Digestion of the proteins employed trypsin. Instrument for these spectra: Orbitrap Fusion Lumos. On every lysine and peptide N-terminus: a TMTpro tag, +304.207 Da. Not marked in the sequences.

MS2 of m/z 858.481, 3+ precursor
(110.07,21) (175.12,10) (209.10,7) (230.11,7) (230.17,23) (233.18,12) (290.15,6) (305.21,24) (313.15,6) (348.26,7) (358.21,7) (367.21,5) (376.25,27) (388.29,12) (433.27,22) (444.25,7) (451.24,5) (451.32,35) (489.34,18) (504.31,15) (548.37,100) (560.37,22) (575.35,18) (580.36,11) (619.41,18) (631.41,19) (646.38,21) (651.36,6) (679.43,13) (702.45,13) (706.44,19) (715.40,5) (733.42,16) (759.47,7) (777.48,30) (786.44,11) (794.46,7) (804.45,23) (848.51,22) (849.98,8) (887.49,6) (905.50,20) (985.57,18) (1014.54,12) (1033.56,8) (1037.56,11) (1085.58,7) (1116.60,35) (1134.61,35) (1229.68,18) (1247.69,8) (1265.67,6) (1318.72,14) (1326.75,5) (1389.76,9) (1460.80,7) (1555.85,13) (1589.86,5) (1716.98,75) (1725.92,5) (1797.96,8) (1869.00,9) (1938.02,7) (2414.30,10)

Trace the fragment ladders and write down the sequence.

The 3+ precursor at m/z 858.481 corresponds to a neutral mass of 2572.421 Da.

Start at 19.018 (water plus a proton) and follow the y series from the C-terminus:
y1 451.32: +432.30 = K(+304.21)
y2 548.37: +97.05 = P
y3 619.41: +71.04 = A
y4 706.44: +87.03 = S
y5 777.48: +71.04 = A
y6 848.51: +71.03 = A
y7 985.57: +137.06 = H
y 1326.75: +341.18 = unidentified residues
From the end of the y ladder to the whole peptide (MH+): 1246.68 = unidentified residues

The b-ion series, read from the N-terminus, with a start of 1.007 (one proton):
b1 433.27: +432.26 = Q with the terminal +304.21
b2 504.31: +71.04 = A
b3 575.35: +71.04 = A
b4 646.38: +71.03 = A
b5 733.42: +87.04 = S
b6 804.45: +71.03 = A
b7 905.50: +101.05 = T
b8 1033.56: +128.06 = Q
b9 1134.61: +101.05 = T
b10 1247.69: +113.08 = L/I
b11 1318.72: +71.03 = A
b12 1389.76: +71.04 = A
b13 1460.80: +71.04 = A
b15 1725.92: +265.12 = a gap that may be H + Q (this step gives no order)

b 1460.80 plus y 985.57 differs from the neutral mass plus two protons by 128.07 = Q

Peptide match QAAASATQTIAAAQHAASAPK; calc. mass 2572.422 Da. These steps cannot tell L from I.

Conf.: 0.99
What each peak is:
548.37,y2
1116.60,b9-18
451.32,y1
1134.61,b9
777.48,y5
305.21,whole tag
804.45,b6
848.51,y6
433.27,b1
646.38,b4
110.07,imm(H)
905.50,b7
706.44,y4
619.41,y3
1229.68,b10-18
575.35,b3
985.57,y7
733.42,b5
504.31,b2
1318.72,b11
786.44,b6-18
1389.76,b12
1033.56,b8
1247.69,b10
230.11,int. TQ
1460.80,b13
209.10,int. HA
444.25,int. TQTI
759.47,y5-18
887.49,b7-18
1725.92,b15
715.40,b5-18
1326.75,y11